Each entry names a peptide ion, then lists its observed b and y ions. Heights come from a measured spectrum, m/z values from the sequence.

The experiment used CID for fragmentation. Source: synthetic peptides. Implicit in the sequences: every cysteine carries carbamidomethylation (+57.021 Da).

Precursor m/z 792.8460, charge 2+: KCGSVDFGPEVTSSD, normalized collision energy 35
	MZ 289.133 INT 20 [b2]
	MZ 308.109 INT 80 [y3]
	MZ 409.157 INT 220 [y4]
	MZ 433.186 INT 30 [b4]
	MZ 508.225 INT 100 [y5]
	MZ 532.255 INT 280 [b5]
	MZ 539.237 INT 40 [b10^2]
	MZ 588.771 INT 80 [b11^2]
	MZ 637.268 INT 20 [y6]
	MZ 639.295 INT 160 [b12^2]
	MZ 647.282 INT 430 [b6]
	MZ 682.811 INT 190 [b13^2]
	MZ 726.327 INT 190 [b14^2]
	MZ 734.320 INT 300 [y7]
	MZ 794.350 INT 20 [b7]
	MZ 851.372 INT 300 [b8]
	MZ 938.410 INT 380 [y9]
	MZ 948.424 INT 20 [b9]
	MZ 1053.437 INT 300 [y10]
	MZ 1077.467 INT 270 [b10]
	MZ 1152.505 INT 50 [y11]
	MZ 1176.535 INT 999 [b11]
	MZ 1239.538 INT 20 [y12]
	MZ 1277.583 INT 350 [b12]
	MZ 1296.559 INT 40 [y13]
	MZ 1364.615 INT 50 [b13]

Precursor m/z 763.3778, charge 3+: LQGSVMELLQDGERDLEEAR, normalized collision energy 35
	MZ 242.150 INT 30 [b2]
	MZ 537.762 INT 30 [y9^2]
	MZ 595.276 INT 20 [y10^2]
	MZ 659.305 INT 30 [y11^2]
	MZ 715.847 INT 30 [y12^2]
	MZ 745.355 INT 10 [b7]
	MZ 772.389 INT 30 [y13^2]
	MZ 836.910 INT 70 [y14^2]
	MZ 902.431 INT 180 [y15^2]
	MZ 951.965 INT 70 [y16^2]
	MZ 995.481 INT 60 [y17^2]
	MZ 1021.989 INT 10 [b18^2]
	MZ 1023.992 INT 999 [y18^2]
	MZ 1088.021 INT 30 [y19^2]

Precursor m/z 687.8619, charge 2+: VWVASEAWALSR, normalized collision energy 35
	MZ 262.151 INT 282 [y2]
	MZ 286.155 INT 484 [b2]
	MZ 375.235 INT 303 [y3]
	MZ 385.223 INT 303 [b3]
	MZ 416.719 INT 20 [y7^2]
	MZ 446.272 INT 545 [y4]
	MZ 456.261 INT 222 [b4]
	MZ 460.235 INT 131 [y8^2]
	MZ 495.754 INT 10 [y9^2]
	MZ 543.293 INT 101 [b5]
	MZ 545.288 INT 101 [y10^2]
	MZ 632.352 INT 585 [y5]
	MZ 638.328 INT 131 [y11^2]
	MZ 672.335 INT 464 [b6]
	MZ 703.389 INT 494 [y6]
	MZ 743.372 INT 353 [b7]
	MZ 832.431 INT 293 [y7]
	MZ 919.463 INT 666 [y8]
	MZ 929.452 INT 383 [b8]
	MZ 990.500 INT 807 [y9]
	MZ 1000.489 INT 293 [b9]
	MZ 1089.569 INT 999 [y10]
	MZ 1113.573 INT 504 [b10]
	MZ 1200.605 INT 101 [b11]

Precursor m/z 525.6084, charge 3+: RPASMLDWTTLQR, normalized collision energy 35
	MZ 175.119 INT 81 [y1]
	MZ 259.158 INT 54 [y4^2]
	MZ 303.178 INT 243 [y2]
	MZ 309.682 INT 108 [y5^2]
	MZ 328.681 INT 81 [b6^2]
	MZ 386.195 INT 297 [b7^2]
	MZ 402.722 INT 189 [y6^2]
	MZ 416.262 INT 324 [y3]
	MZ 460.235 INT 81 [y7^2]
	MZ 479.234 INT 999 [b8^2]
	MZ 516.777 INT 81 [y8^2]
	MZ 517.309 INT 648 [y4]
	MZ 529.758 INT 162 [b9^2]
	MZ 543.271 INT 135 [b5]
	MZ 580.282 INT 351 [b10^2]
	MZ 582.298 INT 27 [y9^2]
	MZ 618.357 INT 459 [y5]
	MZ 636.824 INT 351 [b11^2]
	MZ 656.355 INT 162 [b6]
	MZ 700.853 INT 459 [b12^2]
	MZ 771.382 INT 243 [b7]
	MZ 804.436 INT 108 [y6]
	MZ 919.463 INT 54 [y7]
	MZ 957.461 INT 81 [b8]